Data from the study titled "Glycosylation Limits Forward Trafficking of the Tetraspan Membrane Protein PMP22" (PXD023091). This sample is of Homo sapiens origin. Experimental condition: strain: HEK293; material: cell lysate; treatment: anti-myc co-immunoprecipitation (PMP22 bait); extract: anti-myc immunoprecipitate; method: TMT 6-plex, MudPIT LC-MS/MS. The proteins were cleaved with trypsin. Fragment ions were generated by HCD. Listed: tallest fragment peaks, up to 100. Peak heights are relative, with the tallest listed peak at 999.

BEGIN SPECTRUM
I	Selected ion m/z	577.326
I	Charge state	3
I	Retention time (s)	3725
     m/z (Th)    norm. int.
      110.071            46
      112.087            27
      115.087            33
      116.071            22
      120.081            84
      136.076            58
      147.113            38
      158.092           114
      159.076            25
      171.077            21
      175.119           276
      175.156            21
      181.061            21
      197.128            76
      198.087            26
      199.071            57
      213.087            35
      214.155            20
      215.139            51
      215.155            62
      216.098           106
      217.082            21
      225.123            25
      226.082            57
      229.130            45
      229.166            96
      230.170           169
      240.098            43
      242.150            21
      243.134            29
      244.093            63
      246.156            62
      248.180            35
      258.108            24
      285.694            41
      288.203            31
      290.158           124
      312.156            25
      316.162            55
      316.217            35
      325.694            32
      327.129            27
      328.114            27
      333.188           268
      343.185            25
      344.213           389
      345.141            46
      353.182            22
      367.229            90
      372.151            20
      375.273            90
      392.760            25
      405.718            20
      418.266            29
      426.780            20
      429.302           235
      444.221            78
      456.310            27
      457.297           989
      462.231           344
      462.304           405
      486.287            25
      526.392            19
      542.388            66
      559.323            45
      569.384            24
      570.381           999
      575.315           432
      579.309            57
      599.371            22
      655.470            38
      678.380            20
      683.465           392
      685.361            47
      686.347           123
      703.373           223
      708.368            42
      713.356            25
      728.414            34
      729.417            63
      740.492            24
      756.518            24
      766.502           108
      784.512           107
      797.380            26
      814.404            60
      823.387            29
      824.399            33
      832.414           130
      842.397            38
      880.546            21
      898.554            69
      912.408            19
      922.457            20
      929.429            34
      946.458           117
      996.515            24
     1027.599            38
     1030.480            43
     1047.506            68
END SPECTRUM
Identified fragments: {"b3": 570.381, "b2": 457.297, "y5": 575.315, "b4": 683.465, "b1": 344.213, "y4": 462.231, "y1": 175.119, "y3": 333.188, "a2": 429.302, "y6": 703.373, "whole tag": 230.170, "y7": 832.414, "y6-NH3": 686.347, "y8": 946.458, "y1-NH3": 158.092, "b5-H2O": 766.502, "b5": 784.512, "internal TN": 216.098, "y4-H2O": 444.221, "internal LT-H2O": 197.128, "b6": 898.554, "y9": 1047.506, "a3": 542.388, "internal NE": 244.093, "y2": 246.156, "y7-H2O": 814.404, "internal ES-H2O": 199.071, "internal NE-H2O": 226.082, "y3-NH3": 316.162, "internal LT": 215.139, "y6-H2O": 685.361, "internal TNE": 345.141, "y2-NH3": 229.130, "internal EQ-H2O": 240.098, "y9-NH3": 1030.480, "b7": 1027.599, "a4": 655.470, "a1": 316.217, "y8-NH3": 929.429, "internal LE": 243.134, "internal TNE-H2O": 327.129, "Imm-R-NH3": 112.087, "internal TN-H2O": 198.087, "internal LE-H2O": 225.123, "y6-H2O++": 343.185, "internal SA": 159.076, "a5": 756.518, "internal EQ": 258.108, "internal QL": 242.150, "internal ES": 217.082, "b6-H2O": 880.546, "internal QL-CO": 214.155, "internal NEQ": 372.151}
Ranked matches:
  (tmt)-NILLTNEQLESAR, very high
Modifications: a TMT 6/10/11-plex tag on the N-terminus | Calculated monoisotopic mass: 1728.9573 Da | Explained intensity: 76% | Protein: Sideroflexin-1 (SFXN1, Q9H9B4) | Residues: 36-48 | Order not shown by the fragments: none